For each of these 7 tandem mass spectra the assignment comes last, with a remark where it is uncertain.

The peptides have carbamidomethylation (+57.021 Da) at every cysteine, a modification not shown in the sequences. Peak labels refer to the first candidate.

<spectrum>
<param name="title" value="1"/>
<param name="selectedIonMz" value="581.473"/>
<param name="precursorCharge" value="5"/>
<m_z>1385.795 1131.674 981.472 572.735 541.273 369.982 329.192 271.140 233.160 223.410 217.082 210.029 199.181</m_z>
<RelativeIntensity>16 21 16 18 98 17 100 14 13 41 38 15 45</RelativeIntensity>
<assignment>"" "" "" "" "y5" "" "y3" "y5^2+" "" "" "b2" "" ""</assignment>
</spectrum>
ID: TDYPNRDDTNFLSHTLAYHTPDGPR (confidence 60%) / anything else (confidence 40%)

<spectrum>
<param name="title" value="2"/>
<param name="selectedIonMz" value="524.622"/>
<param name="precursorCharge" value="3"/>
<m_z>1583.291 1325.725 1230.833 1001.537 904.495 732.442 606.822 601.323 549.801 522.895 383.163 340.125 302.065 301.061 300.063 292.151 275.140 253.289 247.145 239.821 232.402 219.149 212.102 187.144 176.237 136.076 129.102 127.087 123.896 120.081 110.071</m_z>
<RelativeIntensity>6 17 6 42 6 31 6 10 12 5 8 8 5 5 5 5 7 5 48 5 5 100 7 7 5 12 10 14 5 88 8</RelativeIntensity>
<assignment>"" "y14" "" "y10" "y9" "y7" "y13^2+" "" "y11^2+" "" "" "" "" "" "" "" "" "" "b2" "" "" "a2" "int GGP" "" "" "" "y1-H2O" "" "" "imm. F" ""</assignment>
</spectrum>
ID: FVIGGPPGDTGLTGRK (confidence 90%)
Chemical formula: C70H114N20O21
Protein's organism: Nitrososphaera viennensis

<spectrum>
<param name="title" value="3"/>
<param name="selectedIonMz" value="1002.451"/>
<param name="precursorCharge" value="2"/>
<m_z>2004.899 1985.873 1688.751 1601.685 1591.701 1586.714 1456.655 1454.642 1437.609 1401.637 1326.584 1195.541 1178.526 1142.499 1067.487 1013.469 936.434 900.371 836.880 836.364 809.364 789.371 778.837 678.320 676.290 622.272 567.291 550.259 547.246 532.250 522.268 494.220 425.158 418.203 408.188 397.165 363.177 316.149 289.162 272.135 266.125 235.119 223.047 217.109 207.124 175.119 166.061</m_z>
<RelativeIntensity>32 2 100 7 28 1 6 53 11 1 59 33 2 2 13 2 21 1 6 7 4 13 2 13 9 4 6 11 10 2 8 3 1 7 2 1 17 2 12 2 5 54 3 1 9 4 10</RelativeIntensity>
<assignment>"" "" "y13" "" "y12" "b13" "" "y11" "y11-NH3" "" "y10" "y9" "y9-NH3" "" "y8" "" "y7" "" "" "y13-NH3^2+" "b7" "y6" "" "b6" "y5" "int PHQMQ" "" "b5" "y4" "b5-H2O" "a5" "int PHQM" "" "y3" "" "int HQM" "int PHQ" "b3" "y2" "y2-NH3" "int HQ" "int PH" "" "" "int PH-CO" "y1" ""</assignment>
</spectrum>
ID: ISDPHQMQMFLEEENR (confidence 99%)
Chemical formula: C84H130N24O29S2
Protein's organism: Nitrososphaera viennensis

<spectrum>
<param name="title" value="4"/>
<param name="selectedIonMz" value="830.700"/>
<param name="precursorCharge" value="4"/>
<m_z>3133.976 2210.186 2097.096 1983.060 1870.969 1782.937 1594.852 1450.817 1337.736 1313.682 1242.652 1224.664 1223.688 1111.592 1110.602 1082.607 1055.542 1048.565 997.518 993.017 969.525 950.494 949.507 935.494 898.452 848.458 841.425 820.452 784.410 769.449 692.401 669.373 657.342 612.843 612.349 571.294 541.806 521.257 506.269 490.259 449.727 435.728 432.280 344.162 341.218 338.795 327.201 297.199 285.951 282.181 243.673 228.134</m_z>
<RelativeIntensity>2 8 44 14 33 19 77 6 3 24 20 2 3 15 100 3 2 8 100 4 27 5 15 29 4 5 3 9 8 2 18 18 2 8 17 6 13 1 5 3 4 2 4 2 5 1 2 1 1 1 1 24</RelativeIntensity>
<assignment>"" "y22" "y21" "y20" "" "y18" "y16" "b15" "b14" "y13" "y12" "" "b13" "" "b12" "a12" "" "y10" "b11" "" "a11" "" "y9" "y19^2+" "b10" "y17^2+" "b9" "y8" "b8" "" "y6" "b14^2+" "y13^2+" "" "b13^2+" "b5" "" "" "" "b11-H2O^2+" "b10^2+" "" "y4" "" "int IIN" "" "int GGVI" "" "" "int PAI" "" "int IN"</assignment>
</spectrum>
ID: KNRGDGGVGGVIINISSTPAIAGHVEGAPYTLAK (confidence 99%)
Chemical formula: C145H239N43O46
Protein's organism: Nitrososphaera viennensis

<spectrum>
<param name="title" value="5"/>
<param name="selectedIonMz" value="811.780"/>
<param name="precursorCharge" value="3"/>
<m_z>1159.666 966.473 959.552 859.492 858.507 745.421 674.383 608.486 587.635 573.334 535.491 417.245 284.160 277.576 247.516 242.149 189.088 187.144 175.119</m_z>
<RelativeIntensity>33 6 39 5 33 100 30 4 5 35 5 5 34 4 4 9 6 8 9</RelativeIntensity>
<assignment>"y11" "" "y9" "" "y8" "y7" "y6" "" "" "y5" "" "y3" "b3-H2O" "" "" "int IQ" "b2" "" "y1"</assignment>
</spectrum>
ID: STIQSPYPVSTLSLTIATGVLER (confidence 90%)
Chemical formula: C108H181N27O36
Protein's organism: Nitrososphaera viennensis

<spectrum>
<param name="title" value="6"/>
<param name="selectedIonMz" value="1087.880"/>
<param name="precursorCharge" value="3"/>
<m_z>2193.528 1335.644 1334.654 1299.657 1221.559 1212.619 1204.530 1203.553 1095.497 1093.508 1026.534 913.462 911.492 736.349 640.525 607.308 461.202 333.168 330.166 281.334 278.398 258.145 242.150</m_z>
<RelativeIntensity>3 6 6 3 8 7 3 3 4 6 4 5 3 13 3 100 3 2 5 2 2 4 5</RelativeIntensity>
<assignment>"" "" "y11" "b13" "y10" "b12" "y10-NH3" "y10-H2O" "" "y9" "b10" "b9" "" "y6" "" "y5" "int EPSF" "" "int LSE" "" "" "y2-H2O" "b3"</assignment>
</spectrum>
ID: ALGLEADKDIADSVSLSELIQDELEPSFEK (confidence 90%)
Chemical formula: C142H229N33O54
Protein's organism: Nitrososphaera viennensis

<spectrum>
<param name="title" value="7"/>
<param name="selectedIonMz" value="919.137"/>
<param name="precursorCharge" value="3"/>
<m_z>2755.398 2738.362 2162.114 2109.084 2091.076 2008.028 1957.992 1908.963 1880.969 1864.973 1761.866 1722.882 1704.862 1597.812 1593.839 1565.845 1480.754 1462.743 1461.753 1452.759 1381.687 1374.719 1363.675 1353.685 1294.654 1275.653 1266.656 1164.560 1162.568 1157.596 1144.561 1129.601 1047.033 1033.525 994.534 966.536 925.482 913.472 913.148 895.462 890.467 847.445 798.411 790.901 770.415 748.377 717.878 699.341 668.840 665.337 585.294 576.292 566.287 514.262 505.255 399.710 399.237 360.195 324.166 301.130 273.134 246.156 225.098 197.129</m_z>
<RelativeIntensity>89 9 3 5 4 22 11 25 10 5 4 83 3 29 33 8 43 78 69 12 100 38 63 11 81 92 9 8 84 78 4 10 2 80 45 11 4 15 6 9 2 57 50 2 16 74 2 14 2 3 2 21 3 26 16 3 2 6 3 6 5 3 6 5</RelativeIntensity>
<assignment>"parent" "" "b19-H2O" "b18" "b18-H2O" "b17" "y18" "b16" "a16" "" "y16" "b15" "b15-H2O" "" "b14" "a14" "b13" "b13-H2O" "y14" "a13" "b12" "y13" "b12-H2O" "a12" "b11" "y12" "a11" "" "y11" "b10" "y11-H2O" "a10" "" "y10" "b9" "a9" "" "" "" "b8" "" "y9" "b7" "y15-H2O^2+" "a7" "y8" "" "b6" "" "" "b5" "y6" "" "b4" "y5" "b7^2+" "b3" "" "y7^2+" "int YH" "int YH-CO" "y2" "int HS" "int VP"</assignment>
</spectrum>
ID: RIEDANVPVYHSVIEWVTAAGAMAR (confidence 99%)
Chemical formula: C122H191N35O36S
Protein's organism: Nitrososphaera viennensis

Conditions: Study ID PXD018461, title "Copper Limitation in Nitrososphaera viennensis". Sample: Nitrososphaera viennensis EN76. Digestion of the proteins employed trypsin. The data come from Q Exactive Plus. Where isotope peaks gave a fragment's charge, it was converted to its singly charged m/z.